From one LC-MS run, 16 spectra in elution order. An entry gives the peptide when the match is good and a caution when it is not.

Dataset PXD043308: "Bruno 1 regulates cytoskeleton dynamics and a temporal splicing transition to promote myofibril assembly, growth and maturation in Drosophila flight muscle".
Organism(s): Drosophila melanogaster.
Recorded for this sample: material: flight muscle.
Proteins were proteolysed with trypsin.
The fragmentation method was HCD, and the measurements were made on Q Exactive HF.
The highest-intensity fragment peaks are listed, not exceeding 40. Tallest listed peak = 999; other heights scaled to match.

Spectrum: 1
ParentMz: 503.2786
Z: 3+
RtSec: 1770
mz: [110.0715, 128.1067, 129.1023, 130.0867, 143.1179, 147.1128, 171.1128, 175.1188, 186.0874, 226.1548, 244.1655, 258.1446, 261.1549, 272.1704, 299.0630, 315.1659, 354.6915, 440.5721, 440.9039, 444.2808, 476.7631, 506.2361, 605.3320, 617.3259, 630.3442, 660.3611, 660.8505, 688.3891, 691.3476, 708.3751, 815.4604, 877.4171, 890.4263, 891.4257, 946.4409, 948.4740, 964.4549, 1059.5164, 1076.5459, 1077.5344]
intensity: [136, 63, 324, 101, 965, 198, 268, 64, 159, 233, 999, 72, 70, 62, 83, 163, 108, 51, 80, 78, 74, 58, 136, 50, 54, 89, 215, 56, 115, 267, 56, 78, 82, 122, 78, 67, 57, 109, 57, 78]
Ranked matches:
  AVQSGLHK[+57.0215]ADSIPK (prob. 75%)
Precursor neutral mass: 1506.814 Da
Peak assignments:
110.0715 imm(H)
129.1023 y_1-H2O
130.0867 y_1-NH3
143.1179 a_2
147.1128 y_1
171.1128 b_2
226.1548 y_2-H2O
244.1655 y_2
258.1446 internal SGL
315.1659 internal VQS
444.2808 y_4
476.7631 y_8++
605.3320 y_11++
630.3442 y_6
660.3611 y_12-H2O++
660.8505 y_12-NH3++
815.4604 y_7

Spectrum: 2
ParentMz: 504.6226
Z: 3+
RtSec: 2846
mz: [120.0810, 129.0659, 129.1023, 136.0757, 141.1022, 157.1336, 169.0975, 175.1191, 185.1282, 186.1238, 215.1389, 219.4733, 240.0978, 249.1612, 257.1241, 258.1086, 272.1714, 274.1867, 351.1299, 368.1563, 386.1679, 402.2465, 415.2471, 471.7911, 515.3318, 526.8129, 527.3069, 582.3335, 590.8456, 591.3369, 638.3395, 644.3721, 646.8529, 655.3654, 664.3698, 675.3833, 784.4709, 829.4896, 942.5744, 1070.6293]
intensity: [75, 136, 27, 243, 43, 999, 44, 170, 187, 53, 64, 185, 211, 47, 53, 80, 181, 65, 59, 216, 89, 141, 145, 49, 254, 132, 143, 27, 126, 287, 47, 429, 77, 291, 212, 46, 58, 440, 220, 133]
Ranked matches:
  ALEQQIK[+57.0215]ELQVR (prob. 90%)
Theoretical neutral mass: 1510.8467 Da | Mass error: -0.5 ppm | Bond coverage: 9 of 11 | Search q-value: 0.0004 | Precursor neutral mass: 1510.846 Da
Peak assignments:
157.1336 a_2
175.1191 y_1
185.1282 b_2
240.0978 internal EQ-H2O
257.1241 internal QQ
258.1086 internal EQ
274.1867 y_2
368.1563 internal EQQ-H2O
386.1679 internal EQQ
402.2465 y_3
415.2471 y_6++
471.7911 y_7++
515.3318 y_4
526.8129 y_8-H2O++
527.3069 y_8-NH3++
590.8456 y_9-H2O++
591.3369 y_9-NH3++
644.3721 y_5
655.3654 y_10-H2O++
664.3698 y_10++
829.4896 y_6
942.5744 y_7
1070.6293 y_8

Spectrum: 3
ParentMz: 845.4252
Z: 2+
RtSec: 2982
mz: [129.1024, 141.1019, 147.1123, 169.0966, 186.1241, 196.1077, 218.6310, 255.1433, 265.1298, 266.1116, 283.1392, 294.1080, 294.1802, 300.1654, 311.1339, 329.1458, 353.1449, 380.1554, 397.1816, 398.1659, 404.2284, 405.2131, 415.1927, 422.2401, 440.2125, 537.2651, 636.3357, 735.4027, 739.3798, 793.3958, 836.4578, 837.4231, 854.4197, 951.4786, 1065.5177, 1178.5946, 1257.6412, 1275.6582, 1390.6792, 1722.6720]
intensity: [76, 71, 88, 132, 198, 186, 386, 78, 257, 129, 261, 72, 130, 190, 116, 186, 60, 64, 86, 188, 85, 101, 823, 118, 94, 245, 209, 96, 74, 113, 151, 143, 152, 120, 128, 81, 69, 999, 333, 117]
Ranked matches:
  NK[+57.0215]DPLNDTVVDQFK (prob. 45%)
  [+57.0215]-NKDPLNDTVVDQFK (prob. 30%)
Precursor neutral mass: 1688.836 Da
Peak assignments for the leading candidate:
129.1024 y_1-H2O
147.1123 y_1
283.1392 b_2-NH3
294.1802 y_2
300.1654 b_2
397.1816 b_3-H2O
398.1659 b_3-NH3
404.2284 y_3-H2O
405.2131 y_3-NH3
415.1927 b_3
422.2401 y_3
440.2125 internal DPLN
537.2651 y_4
636.3357 y_5
735.4027 y_6
739.3798 b_6
836.4578 y_7
951.4786 y_8
1065.5177 y_9
1178.5946 y_10
1257.6412 y_11-H2O
1275.6582 y_11
1390.6792 y_12

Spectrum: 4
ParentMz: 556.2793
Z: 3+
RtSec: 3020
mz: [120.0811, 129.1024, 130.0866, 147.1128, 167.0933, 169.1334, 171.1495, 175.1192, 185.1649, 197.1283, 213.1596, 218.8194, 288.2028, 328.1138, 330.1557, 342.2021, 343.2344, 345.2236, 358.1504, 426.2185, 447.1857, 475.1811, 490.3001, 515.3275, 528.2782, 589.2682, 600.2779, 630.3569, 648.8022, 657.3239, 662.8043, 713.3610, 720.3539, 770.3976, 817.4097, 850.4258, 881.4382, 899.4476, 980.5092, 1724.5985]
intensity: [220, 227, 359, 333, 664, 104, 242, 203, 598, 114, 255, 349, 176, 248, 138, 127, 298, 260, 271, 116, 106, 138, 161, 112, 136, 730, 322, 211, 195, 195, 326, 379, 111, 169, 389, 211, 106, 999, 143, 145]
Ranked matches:
  H[+57.0215]YIELHPDDFPVK (prob. 55%)
  [+57.0215]-HYIELHPDDFPVK (prob. 15%)
Precursor neutral mass: 1665.816 Da
Peak assignments for the leading candidate:
120.0811 imm(F)
129.1024 y_1-H2O
130.0866 y_1-NH3
147.1128 y_1
167.0933 a_1
169.1334 internal PV-CO
197.1283 internal PV
328.1138 internal PDD
330.1557 a_2
343.2344 y_3
358.1504 b_2
475.1811 internal PDDF
490.3001 y_4
589.2682 b_9++
600.2779 b_4
662.8043 b_10++
713.3610 b_5
720.3539 y_6
817.4097 y_7
850.4258 b_6

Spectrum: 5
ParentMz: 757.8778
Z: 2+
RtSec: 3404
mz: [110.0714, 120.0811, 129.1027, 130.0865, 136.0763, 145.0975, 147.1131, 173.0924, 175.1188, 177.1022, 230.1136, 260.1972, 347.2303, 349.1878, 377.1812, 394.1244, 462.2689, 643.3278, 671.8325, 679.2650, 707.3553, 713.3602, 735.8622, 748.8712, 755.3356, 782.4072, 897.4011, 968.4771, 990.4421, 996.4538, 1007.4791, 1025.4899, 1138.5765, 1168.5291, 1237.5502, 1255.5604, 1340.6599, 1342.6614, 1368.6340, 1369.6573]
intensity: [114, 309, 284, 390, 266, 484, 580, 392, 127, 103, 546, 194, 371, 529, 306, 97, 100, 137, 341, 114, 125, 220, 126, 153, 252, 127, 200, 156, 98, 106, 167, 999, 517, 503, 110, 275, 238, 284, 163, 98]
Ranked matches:
  TAGFIGADQLGDSLK with a sodium ion in place of a proton (+21.982 Da); the site is not settled (prob. 90%)
Precursor neutral mass: 1513.741 Da
Peak assignments:
120.0811 imm(F)
129.1027 y_1-H2O
130.0865 y_1-NH3
145.0975 a_2
147.1131 y_1
173.0924 b_2
230.1136 b_3
260.1972 y_2
347.2303 y_3
349.1878 a_4
377.1812 b_4
643.3278 y_12++
671.8325 y_13++
707.3553 y_14++
748.8712 precursor-H2O++
755.3356 b_8
968.4771 y_9
1007.4791 y_10-H2O
1025.4899 y_10
1138.5765 y_11
1168.5291 b_12
1237.5502 b_13-H2O
1255.5604 b_13
1342.6614 y_13
1368.6340 b_14

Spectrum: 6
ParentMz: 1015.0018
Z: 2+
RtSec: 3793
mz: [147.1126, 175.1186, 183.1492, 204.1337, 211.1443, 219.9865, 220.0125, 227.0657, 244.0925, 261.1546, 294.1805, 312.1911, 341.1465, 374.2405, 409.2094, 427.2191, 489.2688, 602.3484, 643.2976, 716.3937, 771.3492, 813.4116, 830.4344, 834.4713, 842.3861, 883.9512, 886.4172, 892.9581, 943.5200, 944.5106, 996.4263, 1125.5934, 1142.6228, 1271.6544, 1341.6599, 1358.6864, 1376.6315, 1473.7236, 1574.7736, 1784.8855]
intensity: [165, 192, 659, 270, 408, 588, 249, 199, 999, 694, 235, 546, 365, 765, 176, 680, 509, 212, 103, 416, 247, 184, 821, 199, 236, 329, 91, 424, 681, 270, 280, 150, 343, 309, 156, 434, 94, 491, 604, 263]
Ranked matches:
  DQPLTDSEQALNNLDLGGK with an M+1 precursor (prob. 99%)
Theoretical neutral mass: 2026.9807 Da | Bond coverage: 16 of 18 | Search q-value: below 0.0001 | Precursor neutral mass: 2027.989 Da (M+1 peak)
Peak assignments:
147.1126 y_1
183.1492 internal PL-CO
204.1337 y_2
211.1443 internal PL
227.0657 b_2-NH3
244.0925 b_2
261.1546 y_3
294.1805 internal PLT-H2O
312.1911 internal PLT
341.1465 b_3
374.2405 y_4
427.2191 internal PLTD
489.2688 y_5
602.3484 y_6
716.3937 y_7
813.4116 y_8-NH3
830.4344 y_8
883.9512 y_17-H2O++
892.9581 y_17++
943.5200 y_9
996.4263 b_9-H2O
1125.5934 y_11-NH3
1142.6228 y_11
1271.6544 y_12
1341.6599 y_13-NH3
1358.6864 y_13
1473.7236 y_14
1574.7736 y_15
1784.8855 y_17

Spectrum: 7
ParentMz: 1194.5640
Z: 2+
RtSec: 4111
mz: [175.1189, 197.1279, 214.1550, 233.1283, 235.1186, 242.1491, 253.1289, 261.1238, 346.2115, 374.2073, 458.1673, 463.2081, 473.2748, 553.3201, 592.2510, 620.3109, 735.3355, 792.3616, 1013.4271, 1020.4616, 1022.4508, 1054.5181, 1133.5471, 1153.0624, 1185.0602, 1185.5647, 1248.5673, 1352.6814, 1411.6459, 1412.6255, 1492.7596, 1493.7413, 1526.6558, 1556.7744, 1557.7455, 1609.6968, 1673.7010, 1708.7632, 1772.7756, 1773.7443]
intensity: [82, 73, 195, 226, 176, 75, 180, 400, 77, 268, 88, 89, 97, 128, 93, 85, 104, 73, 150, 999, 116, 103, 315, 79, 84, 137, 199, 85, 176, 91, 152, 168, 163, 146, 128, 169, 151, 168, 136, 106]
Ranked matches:
  QIPYIVM[+15.9949]DYDIPMTVEQC[+57.0215]R with an M+1 precursor (prob. 99%)
Theoretical neutral mass: 2386.1007 Da | Bond coverage: 12 of 18 | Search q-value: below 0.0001 | Precursor neutral mass: 2387.113 Da (M+1 peak)
Peak assignments:
175.1189 y_1
214.1550 a_2
233.1283 internal PY-CO
242.1491 b_2
261.1238 internal PY
374.2073 internal IPY
463.2081 y_3
473.2748 internal PYIV
592.2510 y_4
620.3109 internal PYIVM[+15.9949]
735.3355 internal PYIVM[+15.9949]D
792.3616 y_6
1020.4616 y_8
1133.5471 y_9
1185.0602 precursor-H2O++
1185.5647 precursor-NH3++
1248.5673 y_10
1411.6459 y_11
1526.6558 y_12
1609.6968 y_13-CH4SO
1673.7010 y_13
1708.7632 y_14-CH4SO
1772.7756 y_14

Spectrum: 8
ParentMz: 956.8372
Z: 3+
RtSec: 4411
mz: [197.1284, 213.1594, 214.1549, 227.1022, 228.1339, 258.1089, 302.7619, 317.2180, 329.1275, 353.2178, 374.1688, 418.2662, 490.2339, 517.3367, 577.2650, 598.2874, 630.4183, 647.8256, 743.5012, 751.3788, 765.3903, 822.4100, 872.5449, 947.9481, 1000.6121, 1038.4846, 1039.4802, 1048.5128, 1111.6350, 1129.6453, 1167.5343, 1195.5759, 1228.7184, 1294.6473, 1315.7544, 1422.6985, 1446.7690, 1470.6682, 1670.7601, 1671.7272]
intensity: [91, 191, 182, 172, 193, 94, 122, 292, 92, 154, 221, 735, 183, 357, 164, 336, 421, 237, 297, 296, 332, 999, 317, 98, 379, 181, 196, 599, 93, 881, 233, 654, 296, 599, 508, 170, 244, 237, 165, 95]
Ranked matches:
  TAAIH[+57.0215]AEAPEFVQMSVEQEILVTGIK (prob. 50%)
  TAAIHAE[+57.0215]APEFVQMSVEQEILVTGIK (prob. 20%)
Precursor neutral mass: 2867.490 Da
Peak assignments for the leading candidate:
213.1594 internal LV
227.1022 internal PE
228.1339 internal VQ
258.1089 internal EQ
317.2180 y_3
374.1688 internal PEF
418.2662 y_4
517.3367 y_5
598.2874 b_11++
630.4183 y_6
647.8256 b_12++
743.5012 y_7
751.3788 b_7
822.4100 b_8
872.5449 y_8
1000.6121 y_9
1048.5128 b_10
1111.6350 y_10-H2O
1129.6453 y_10
1195.5759 b_11
1228.7184 y_11
1294.6473 b_12
1315.7544 y_12
1422.6985 b_13
1446.7690 y_13

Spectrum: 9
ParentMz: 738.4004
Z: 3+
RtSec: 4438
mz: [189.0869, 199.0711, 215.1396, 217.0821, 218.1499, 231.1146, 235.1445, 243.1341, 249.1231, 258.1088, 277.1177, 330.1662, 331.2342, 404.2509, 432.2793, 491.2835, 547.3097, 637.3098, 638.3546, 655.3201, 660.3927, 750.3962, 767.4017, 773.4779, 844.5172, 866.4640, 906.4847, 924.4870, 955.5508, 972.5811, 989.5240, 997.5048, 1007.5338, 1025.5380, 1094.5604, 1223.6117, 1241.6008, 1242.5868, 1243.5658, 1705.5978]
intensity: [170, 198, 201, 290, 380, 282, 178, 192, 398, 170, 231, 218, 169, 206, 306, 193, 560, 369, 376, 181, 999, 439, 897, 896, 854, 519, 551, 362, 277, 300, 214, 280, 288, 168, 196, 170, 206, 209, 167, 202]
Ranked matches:
  EFLQHIK[+27.9949]TSEQALLDTIAK (prob. 90%)
Theoretical neutral mass: 2212.1739 Da | Mass error: +2.4 ppm | Bond coverage: 12 of 18 | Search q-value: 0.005 | Precursor neutral mass: 2212.179 Da
Peak assignments:
189.0869 internal TS
199.0711 internal SE-H2O
215.1396 internal TI
217.0821 internal SE
218.1499 y_2
249.1231 a_2
258.1088 internal EQ
277.1177 b_2
330.1662 internal LDT
331.2342 y_3
432.2793 y_4
547.3097 y_5
637.3098 b_5-H2O
655.3201 b_5
660.3927 y_6
750.3962 b_6-H2O
773.4779 y_7
844.5172 y_8
906.4847 b_7-H2O
924.4870 b_7
955.5508 y_9-NH3
972.5811 y_9
989.5240 b_17-H2O++
1007.5338 b_8-H2O
1025.5380 b_8
1094.5604 b_9-H2O
1223.6117 b_10-H2O
1241.6008 b_10

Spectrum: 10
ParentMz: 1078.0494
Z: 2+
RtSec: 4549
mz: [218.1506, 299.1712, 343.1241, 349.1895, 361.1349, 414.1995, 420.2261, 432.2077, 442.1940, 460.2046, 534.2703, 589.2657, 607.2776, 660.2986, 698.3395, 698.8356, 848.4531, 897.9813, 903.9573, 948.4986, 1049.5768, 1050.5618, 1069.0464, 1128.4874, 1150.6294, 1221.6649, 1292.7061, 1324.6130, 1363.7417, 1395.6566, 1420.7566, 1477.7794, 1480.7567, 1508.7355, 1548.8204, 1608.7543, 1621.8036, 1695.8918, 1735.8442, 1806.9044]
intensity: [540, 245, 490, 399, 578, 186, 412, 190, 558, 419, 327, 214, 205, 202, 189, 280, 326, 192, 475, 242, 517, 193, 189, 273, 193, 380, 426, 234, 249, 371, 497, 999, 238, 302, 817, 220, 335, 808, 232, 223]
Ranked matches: unassigned
Precursor neutral mass: 2154.084 Da

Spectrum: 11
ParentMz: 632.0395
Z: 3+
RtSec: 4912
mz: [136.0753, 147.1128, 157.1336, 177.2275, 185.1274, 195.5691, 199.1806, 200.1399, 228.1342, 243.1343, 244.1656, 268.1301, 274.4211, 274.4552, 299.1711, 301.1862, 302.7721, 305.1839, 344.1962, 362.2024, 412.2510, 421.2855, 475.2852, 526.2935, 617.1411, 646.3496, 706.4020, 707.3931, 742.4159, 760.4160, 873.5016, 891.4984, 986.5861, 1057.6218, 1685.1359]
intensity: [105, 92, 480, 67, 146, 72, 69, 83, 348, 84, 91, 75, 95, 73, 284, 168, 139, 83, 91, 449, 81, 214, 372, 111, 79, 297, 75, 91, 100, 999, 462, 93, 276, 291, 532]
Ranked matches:
  ALNLNPTLALIEK[+27.9949]LGGTK (prob. 90%)
Theoretical neutral mass: 1893.0935 Da | Mass error: +1.7 ppm | Bond coverage: 12 of 17 | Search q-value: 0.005 | Precursor neutral mass: 1893.097 Da
Peak assignments:
147.1128 y_1
157.1336 a_2
185.1274 b_2
200.1399 internal LN-CO
228.1342 internal LN
243.1343 internal IE
299.1711 b_3
305.1839 y_3
344.1962 y_4-H2O
362.2024 y_4
412.2510 b_4
475.2852 y_5
526.2935 b_5
742.4159 y_7-H2O
760.4160 y_7
873.5016 y_8
891.4984 b_9-NH3
986.5861 y_9
1057.6218 y_10

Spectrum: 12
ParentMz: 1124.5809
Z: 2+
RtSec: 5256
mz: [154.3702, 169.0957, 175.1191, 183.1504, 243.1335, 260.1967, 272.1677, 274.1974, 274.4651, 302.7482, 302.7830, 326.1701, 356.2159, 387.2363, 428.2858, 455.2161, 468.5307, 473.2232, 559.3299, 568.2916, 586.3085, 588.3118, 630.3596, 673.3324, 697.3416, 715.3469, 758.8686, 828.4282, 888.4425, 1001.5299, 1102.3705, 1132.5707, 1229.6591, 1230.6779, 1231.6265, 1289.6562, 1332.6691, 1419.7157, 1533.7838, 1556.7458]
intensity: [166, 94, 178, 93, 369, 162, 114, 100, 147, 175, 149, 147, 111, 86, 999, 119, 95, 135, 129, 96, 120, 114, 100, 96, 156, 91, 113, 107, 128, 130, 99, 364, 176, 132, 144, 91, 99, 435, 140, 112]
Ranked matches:
  ETLELELSTVMLEEAMPALK with an M+1 precursor (prob. 99%)
Theoretical neutral mass: 2246.1426 Da | Bond coverage: 13 of 19 | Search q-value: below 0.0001 | Precursor neutral mass: 2247.147 Da (M+1 peak)
Peak assignments:
169.0957 internal PA
243.1335 internal LE
260.1967 y_2
326.1701 b_3-H2O
356.2159 internal LEL
428.2858 y_4
455.2161 b_4-H2O
473.2232 b_4
559.3299 y_5
568.2916 b_5-H2O
586.3085 b_5
630.3596 y_6
697.3416 b_6-H2O
715.3469 b_6
828.4282 b_7
888.4425 y_8
1001.5299 y_9
1132.5707 y_10
1231.6265 y_11
1332.6691 y_12
1419.7157 y_13

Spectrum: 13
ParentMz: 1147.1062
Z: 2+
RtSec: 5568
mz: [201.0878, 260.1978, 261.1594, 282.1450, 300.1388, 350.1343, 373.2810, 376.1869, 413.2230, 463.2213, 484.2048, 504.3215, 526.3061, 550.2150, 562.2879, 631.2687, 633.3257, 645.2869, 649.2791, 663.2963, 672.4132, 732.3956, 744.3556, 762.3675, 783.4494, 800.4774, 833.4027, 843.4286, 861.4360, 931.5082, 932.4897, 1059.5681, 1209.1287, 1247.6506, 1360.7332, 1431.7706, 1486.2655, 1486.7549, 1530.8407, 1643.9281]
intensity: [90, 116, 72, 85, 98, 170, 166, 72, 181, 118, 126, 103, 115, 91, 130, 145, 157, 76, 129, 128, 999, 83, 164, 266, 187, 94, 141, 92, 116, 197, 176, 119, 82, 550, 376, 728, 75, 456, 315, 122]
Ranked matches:
  EAVSDFLVALTSQMQPAMLLK with an M+1 precursor (prob. 99%)
Theoretical neutral mass: 2291.1905 Da | Bond coverage: 13 of 20 | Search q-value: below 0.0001 | Precursor neutral mass: 2292.198 Da (M+1 peak)
Peak assignments:
201.0878 b_2
260.1978 y_2
261.1594 internal FL
282.1450 b_3-H2O
300.1388 internal PAM
350.1343 internal SDF
373.2810 y_3
376.1869 internal DFL
413.2230 internal PAML
463.2213 internal SDFL
484.2048 b_5-H2O
504.3215 y_4
526.3061 internal PAMLL
631.2687 b_6-H2O
649.2791 b_6
672.4132 y_6
744.3556 b_7-H2O
762.3675 b_7
783.4494 y_7-NH3
800.4774 y_7
843.4286 b_8-H2O
861.4360 b_8
931.5082 y_8
1059.5681 y_9
1247.6506 y_11
1360.7332 y_12
1431.7706 y_13
1530.8407 y_14
1643.9281 y_15

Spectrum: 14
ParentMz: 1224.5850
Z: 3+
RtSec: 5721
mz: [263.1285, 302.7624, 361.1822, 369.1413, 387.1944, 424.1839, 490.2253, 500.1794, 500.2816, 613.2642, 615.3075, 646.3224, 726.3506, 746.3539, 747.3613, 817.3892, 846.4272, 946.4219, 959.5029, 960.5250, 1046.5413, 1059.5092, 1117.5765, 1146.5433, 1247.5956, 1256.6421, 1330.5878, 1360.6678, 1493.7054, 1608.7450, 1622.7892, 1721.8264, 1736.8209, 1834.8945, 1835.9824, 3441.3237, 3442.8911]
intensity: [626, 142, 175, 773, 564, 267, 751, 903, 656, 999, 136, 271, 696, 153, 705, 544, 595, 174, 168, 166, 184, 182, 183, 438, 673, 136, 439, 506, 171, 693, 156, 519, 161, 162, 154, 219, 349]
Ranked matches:
  EKEPIIYDGDLMDEEGVLDFLTSLEAMDLPDR with an M+3 precursor (prob. 90%)
Theoretical neutral mass: 3667.7161 Da | Bond coverage: 12 of 31 | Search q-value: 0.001 | Precursor neutral mass: 3670.733 Da (M+3 peak)
Peak assignments:
387.1944 b_3
500.2816 y_4
615.3075 y_5
746.3539 y_6
747.3613 y_6 M+1
817.3892 y_7
946.4219 y_8
1059.5092 y_9
1146.5433 y_10
1247.5956 y_11
1360.6678 y_12
1622.7892 y_14
1834.8945 y_16

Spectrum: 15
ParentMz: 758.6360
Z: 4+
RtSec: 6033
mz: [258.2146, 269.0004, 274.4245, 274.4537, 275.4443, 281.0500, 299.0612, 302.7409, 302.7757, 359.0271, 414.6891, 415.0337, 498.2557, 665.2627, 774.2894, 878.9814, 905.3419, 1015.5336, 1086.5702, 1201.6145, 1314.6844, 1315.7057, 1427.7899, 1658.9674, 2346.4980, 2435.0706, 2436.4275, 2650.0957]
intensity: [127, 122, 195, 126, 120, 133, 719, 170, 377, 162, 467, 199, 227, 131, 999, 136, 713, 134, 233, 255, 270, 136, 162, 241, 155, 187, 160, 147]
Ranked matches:
  HEYSEQMVATVVTQLLDALQYLHWR with an M+1 precursor (prob. 85%)
Theoretical neutral mass: 3029.5069 Da | Bond coverage: 7 of 24 | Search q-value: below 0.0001 | Precursor neutral mass: 3030.515 Da (M+1 peak)
Peak assignments:
498.2557 y_3
905.3419 b_7
1015.5336 y_7
1086.5702 y_8
1201.6145 y_9
1314.6844 y_10
1427.7899 y_11

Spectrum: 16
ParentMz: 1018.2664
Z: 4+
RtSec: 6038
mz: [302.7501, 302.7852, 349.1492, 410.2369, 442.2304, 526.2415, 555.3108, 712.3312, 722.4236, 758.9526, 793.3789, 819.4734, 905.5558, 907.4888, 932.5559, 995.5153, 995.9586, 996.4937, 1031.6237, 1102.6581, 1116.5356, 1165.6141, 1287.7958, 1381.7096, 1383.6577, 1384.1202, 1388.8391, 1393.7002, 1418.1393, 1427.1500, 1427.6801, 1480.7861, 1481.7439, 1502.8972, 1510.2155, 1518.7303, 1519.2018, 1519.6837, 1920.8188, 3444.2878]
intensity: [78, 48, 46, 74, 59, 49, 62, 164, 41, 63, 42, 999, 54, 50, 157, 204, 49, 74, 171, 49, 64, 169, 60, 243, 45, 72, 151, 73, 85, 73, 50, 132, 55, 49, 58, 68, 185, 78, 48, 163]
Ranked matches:
  STYPGSSDHVIDFQSWIGSLTHSFDSLAVLPSILSFR with an M+3 precursor (prob. 55%)
  STYPGSSDHVIDFQ[+0.9840]SWIGSLTHSFDSLAVLPSILSFR with an M+2 precursor (prob. 5%)
Precursor neutral mass: 4069.036 Da (M+3 peak)
Peak assignments for the leading candidate:
410.2369 y_7++
722.4236 y_6
819.4734 y_7
932.5559 y_8
1031.6237 y_9
1102.6581 y_10
1418.1393 b_26-NH3++
1510.2155 b_28-NH3++
1518.7303 b_28++